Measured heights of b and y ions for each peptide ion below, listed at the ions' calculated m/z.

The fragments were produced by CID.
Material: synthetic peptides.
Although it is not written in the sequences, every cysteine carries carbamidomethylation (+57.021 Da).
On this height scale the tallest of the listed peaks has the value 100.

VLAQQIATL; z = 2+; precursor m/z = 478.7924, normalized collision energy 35
213.160 11 b2
233.150 53 y2
284.197 5 b3
304.187 44 y3
412.255 39 b4
417.271 21 y4
540.314 30 b5
545.329 16 y5
653.398 100 b6
673.388 5 y6
724.435 77 b7
744.425 3 y7
825.483 56 b8

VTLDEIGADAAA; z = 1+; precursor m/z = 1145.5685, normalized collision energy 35
475.215 2 y6
588.299 5 y7
671.361 7 b6
717.341 2 y8
728.383 3 b7
799.420 9 b8
832.368 2 y9
914.447 21 b9
945.452 2 y10
985.484 50 b10
1056.521 100 b11

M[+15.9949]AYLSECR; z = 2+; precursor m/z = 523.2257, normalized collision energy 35
175.119 2 y1
219.080 33 b2
335.150 15 y2
382.143 67 b3
414.189 4 y6^2
464.192 17 y3
495.227 28 b4
551.224 78 y4
582.259 6 b5
664.308 100 y5
711.302 5 b6
827.372 75 y6
871.332 3 b7
898.409 6 y7

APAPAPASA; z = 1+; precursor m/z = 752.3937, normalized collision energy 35
240.134 5 b3
337.187 17 b4
345.177 45 y4
408.224 30 b5
416.214 1 y5
505.277 1 b6
513.267 100 y6
576.314 19 b7
584.304 23 y7
663.346 17 b8
681.357 5 y8

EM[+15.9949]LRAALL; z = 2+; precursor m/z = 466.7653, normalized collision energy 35
132.102 3 y1
245.186 56 y2
277.085 5 b2
316.223 3 y3
344.676 9 b6^2
387.260 36 y4
390.169 3 b3
401.218 100 b7^2
543.361 14 y5
546.270 5 b4
617.308 3 b5
656.445 11 y6
688.345 26 b6
801.429 35 b7

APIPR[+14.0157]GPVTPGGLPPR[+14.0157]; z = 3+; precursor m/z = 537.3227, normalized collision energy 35
169.097 1 b2
189.135 2 y1
282.181 3 b3
286.187 1 y2
303.690 1 b6^2
354.214 100 y7^2
383.240 28 y3
401.750 3 b8^2
404.737 10 y8^2
452.274 20 b9^2
454.272 2 y9^2
496.324 5 y4
500.801 6 b10^2
502.798 3 y10^2
529.311 11 b11^2
531.309 17 y11^2
549.351 3 b5
553.346 6 y5
557.822 5 b12^2
606.372 1 b6
610.367 11 y6
614.364 24 b13^2
662.890 2 b14^2
664.893 27 y13^2
707.420 19 y7
721.436 6 y14^2
769.962 1 y15^2
802.493 7 b8
808.468 1 y8
903.541 40 b9

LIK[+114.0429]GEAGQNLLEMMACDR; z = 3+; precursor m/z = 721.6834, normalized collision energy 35
227.175 4 b2
261.110 4 y4^2
290.146 7 y2
326.631 2 y5^2
392.222 5 b7^2
450.177 59 y3
456.672 4 y7^2
469.313 12 b3
513.272 13 b9^2
521.214 98 y4
526.335 4 b4
569.814 55 b10^2
626.778 52 y10^2
652.254 61 y5
655.377 19 b5
690.878 50 b12^2
726.414 7 b6
754.836 3 y13^2
756.398 37 b13^2
783.436 71 b7
819.358 5 y14^2
821.918 37 b14^2
847.868 9 y15^2
857.437 61 b15^2
911.495 12 b8
912.337 100 y7
937.452 20 b16^2
968.937 28 y16^2
994.966 15 b17^2
1025.537 53 b9
1138.621 14 b10
1251.706 4 b11
1252.548 4 y10
1380.748 3 b12

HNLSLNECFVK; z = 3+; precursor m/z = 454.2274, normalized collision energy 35
147.113 36 y1
183.100 11 b3^2
226.616 11 b4^2
246.181 13 y2
252.109 9 b2
277.144 4 y4^2
283.158 18 b5^2
340.180 51 b6^2
341.665 11 y5^2
365.193 13 b3
393.250 20 y3
398.687 100 y6^2
404.701 49 b7^2
484.716 9 b8^2
553.280 69 y4
555.287 4 y9^2
558.251 18 b9^2
565.309 80 b5
607.785 73 b10^2
679.352 38 b6
682.323 58 y5
796.366 56 y6
808.395 2 b7

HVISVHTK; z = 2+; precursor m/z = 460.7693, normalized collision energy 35
147.113 2 y1
237.135 47 b2
242.648 1 y4^2
248.160 6 y2
337.193 5 b6^2
342.706 1 y6^2
350.219 6 b3
385.219 9 y3
387.716 21 b7^2
392.240 3 y7^2
437.251 5 b4
484.288 3 y4
536.319 5 b5
571.320 11 y5
673.378 10 b6
684.404 100 y6
774.426 7 b7
783.472 19 y7

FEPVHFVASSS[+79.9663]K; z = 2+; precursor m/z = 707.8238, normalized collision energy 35
277.118 5 b2
464.240 1 b8^2
471.708 1 y8^2
473.239 2 b4
488.175 2 y4
521.242 32 y9^2
559.212 3 y5
569.768 33 y10^2
610.298 8 b5
634.771 3 b11^2
658.281 100 y6
757.367 2 b6
805.349 4 y7
856.435 3 b7
927.472 3 b8
942.408 5 y8
1014.504 1 b9
1041.476 2 y9
1138.529 8 y10

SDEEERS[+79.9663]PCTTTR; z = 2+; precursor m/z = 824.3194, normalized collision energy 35
276.167 1 y2
377.214 9 y3
461.151 1 b4
478.262 3 y4
529.726 9 y8^2
585.692 10 b9^2
590.194 2 b5
594.247 1 y9^2
636.216 1 b10^2
638.293 2 y5
658.769 6 y10^2
723.290 24 y11^2
735.345 100 y6
737.264 2 b12^2
746.295 21 b6
780.803 3 y12^2
902.344 3 y7
913.294 12 b7
1058.445 1 y8
1271.425 2 b10

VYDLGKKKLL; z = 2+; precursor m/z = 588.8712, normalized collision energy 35
245.186 3 y2
263.139 4 b2
343.750 2 y6^2
373.281 8 y3
378.166 23 b3
400.292 34 y7^2
402.734 2 b7^2
457.805 100 y8^2
466.782 13 b8^2
501.376 5 y4
523.324 36 b9^2
539.337 11 y9^2
548.271 3 b5
629.471 2 y5
686.492 19 y6
799.576 9 y7
804.461 7 b7
914.603 12 y8
932.556 9 b8
1077.667 1 y9

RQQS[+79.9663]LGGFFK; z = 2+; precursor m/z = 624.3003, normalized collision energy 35
285.167 19 b2
294.181 38 y2
413.226 22 b3
441.250 16 y3
477.713 1 b8^2
482.220 100 y8^2
498.271 20 y4
546.250 10 y9^2
551.247 2 b9^2
555.293 63 y5
580.224 9 b4
668.377 91 y6
693.308 5 b5
750.329 13 b6
807.351 13 b7
835.375 22 y7
954.419 34 b8
963.434 3 y8
1101.488 33 b9